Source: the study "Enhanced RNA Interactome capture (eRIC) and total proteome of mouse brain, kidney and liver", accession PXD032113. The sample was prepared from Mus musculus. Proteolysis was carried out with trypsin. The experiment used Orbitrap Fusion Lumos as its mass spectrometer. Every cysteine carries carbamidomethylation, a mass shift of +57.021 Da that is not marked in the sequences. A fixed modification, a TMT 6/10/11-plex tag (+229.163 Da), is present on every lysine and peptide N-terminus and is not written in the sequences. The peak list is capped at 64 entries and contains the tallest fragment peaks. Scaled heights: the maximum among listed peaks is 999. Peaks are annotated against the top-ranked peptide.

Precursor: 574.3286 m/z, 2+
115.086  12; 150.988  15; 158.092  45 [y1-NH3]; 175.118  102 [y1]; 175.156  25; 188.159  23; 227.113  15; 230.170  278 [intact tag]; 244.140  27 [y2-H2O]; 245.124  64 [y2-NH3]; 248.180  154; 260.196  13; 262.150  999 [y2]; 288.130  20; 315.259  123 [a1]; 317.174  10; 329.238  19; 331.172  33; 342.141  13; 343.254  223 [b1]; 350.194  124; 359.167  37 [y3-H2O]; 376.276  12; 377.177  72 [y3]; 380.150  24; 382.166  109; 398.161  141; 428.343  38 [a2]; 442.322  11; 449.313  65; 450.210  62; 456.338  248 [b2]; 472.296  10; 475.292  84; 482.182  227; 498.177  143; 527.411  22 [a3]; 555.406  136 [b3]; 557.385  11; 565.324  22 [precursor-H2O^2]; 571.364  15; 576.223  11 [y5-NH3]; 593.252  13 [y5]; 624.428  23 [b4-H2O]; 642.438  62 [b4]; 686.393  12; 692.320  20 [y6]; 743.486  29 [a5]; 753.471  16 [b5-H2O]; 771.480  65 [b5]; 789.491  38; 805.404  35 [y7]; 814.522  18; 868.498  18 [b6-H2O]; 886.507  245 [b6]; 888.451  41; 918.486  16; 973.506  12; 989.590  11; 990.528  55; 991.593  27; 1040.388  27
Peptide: LLVSEN(+0.98)SR
How sure: 99%
Modifications: deamidation on N6 | Theoretical neutral mass: 1146.6447 Da | Mass error: -1.8 ppm | From protein: Acyl-coenzyme A synthetase ACSM2, mitochondrial (Acsm2, Q8K0L3) | Position in protein: 181-188 | Organism: Mus musculus | Neutral mass: 1146.643 Da | Order not shown by the fragments: none